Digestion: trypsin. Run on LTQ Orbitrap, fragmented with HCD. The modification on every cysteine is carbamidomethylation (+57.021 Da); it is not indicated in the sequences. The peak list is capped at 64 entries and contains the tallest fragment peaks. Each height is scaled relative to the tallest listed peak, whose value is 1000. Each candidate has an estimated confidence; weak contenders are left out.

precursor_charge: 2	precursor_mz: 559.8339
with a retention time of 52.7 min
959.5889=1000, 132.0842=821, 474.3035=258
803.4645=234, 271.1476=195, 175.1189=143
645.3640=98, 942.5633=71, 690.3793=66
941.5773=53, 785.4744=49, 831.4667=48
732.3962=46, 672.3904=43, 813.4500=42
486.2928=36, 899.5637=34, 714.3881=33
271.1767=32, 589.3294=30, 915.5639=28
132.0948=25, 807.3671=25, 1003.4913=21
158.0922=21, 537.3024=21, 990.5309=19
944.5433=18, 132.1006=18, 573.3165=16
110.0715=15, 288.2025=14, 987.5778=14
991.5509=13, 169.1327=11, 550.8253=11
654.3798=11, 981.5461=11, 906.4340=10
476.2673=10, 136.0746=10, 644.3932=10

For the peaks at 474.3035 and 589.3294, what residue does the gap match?
That is a gap of 115.0259, so it matches aspartate (D) (residue mass 115.0269).

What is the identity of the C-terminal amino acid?
R, arginine.

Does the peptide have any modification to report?
Yes. Modification(s): dimethylation on the N-terminus and dimethylation on K2.

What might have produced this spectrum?
(me2)-MK(me2)LTDSVLR
Chance of being right: 90%

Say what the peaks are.
175.12 y1, 288.20 y2, 474.30 y4, 589.33 y5, 690.38 y6, 803.46 y7, 959.59 y8, 645.36 b5, 732.40 b6, 831.47 b7, 944.54 b8, 158.09 y1-NH3, 271.18 y2-NH3, 941.58 y8-H2O, 942.56 y8-NH3, 714.39 b6-H2O, 813.45 b7-H2O, 132.08 a1, 550.83 p-H2O^2+, 486.29 internal K(me2)LTD

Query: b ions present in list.
b5, b6, b7 and b8.